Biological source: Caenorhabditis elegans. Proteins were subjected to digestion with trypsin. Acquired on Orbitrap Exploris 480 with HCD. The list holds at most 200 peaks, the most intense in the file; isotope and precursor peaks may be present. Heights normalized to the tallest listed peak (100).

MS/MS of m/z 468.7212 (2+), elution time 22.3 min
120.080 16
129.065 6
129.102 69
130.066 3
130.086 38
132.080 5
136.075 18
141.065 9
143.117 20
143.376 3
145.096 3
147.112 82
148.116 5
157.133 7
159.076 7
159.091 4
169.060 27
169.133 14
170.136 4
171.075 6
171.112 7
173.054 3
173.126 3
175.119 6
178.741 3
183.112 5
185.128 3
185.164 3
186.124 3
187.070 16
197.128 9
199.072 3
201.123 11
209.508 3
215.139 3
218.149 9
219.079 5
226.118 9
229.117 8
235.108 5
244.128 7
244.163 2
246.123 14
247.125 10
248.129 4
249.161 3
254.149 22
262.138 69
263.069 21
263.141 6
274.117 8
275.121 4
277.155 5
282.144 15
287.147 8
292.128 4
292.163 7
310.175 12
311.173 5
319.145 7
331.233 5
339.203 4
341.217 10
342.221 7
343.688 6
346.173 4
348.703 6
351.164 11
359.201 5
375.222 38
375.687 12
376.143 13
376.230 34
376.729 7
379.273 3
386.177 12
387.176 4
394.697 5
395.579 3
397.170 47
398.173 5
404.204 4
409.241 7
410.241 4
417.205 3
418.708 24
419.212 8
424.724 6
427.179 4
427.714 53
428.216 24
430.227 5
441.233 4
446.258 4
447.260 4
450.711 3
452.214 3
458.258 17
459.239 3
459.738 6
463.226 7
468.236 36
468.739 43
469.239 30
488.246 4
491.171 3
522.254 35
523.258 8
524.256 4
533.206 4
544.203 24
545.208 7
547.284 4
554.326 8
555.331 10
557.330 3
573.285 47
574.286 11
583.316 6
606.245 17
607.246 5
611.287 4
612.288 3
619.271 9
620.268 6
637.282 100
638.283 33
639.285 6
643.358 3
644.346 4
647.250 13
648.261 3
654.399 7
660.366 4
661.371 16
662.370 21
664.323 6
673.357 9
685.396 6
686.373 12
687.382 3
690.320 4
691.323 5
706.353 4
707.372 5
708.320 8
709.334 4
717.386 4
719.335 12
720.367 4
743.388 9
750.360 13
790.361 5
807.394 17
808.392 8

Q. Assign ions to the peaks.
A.
147.112 y1 +K
262.138 y2 +D
375.222 y3 +L
522.254 y4 +M(ox)
637.282 y5 +D
319.145 y5++
750.360 y6 +L
375.687 y6++
807.394 y7 +G
404.204 y7++
187.070 b2 +EG
129.102 y1-H2O
130.086 y1-NH3
244.128 y2-H2O
458.258 y4-CH4SO
573.285 y5-CH4SO
619.271 y5-H2O
287.147 y5-CH4SO++
343.688 y6-CH4SO++
743.388 y7-CH4SO
790.361 y7-NH3
169.060 b2-H2O
282.144 b3-H2O
397.170 b4-H2O
544.203 b5-H2O
159.076 a2
143.117 internal GL-CO
171.112 internal GL
201.123 internal LD-CO
229.117 internal LD
263.069 internal DM(ox)
148.116 y1 M+1
263.141 y2 M+1
398.173 b4-H2O M+1
523.258 y4 M+1
524.256 y4 M+2
545.208 b5-H2O M+1
574.286 y5-CH4SO M+1
638.283 y5 M+1
639.285 y5 M+2
808.392 y7 M+1

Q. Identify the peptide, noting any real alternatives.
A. EGLDM(ox)LDK (very high)

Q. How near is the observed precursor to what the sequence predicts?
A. Calculated m/z: 468.7208; error: +0.9 ppm.

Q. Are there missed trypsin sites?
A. It has none.